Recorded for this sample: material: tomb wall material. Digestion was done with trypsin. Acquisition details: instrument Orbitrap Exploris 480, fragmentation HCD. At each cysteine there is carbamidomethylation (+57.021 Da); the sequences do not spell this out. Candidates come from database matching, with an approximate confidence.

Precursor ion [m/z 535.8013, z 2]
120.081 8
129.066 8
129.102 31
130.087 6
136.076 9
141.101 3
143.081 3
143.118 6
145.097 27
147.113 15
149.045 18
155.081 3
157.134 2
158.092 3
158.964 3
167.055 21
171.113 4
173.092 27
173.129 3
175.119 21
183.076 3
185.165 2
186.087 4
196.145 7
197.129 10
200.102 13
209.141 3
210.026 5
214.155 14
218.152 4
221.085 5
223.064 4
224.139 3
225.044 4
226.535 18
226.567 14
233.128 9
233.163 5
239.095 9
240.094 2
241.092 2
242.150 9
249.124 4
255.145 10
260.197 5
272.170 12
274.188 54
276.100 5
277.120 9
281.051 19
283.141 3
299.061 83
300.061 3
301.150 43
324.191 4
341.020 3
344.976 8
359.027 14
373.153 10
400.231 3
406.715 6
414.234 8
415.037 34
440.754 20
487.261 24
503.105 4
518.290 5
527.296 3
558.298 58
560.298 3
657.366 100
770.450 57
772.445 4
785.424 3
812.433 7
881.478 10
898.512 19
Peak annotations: {"y6": 657.366, "y5": 558.298, "y7": 770.450, "b3": 301.150, "b2": 173.092, "a2": 145.097, "y4": 487.261, "y1": 175.119, "y8-H2O²⁺": 440.754, "y8": 898.512, "int QI-CO": 214.155, "int AQ": 200.102, "y2": 272.170, "y8-NH3": 881.478, "y2-NH3": 255.145, "int QI": 242.150, "b4": 414.234, "int VA-CO": 143.118, "int VA": 171.113, "y1-NH3": 158.092, "b3-H2O": 283.141, "y3": 400.231, "b2-H2O": 155.081}
Candidate: TAQIVASQPR, 99%
Elemental formula: C45H79N15O15
Mass error: +0.0 ppm
Share of listed intensity explained: 48%
Bonds covered: 8 of 9
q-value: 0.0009
Measured neutral mass: 1069.588 Da
Order taken from the database: T1-A2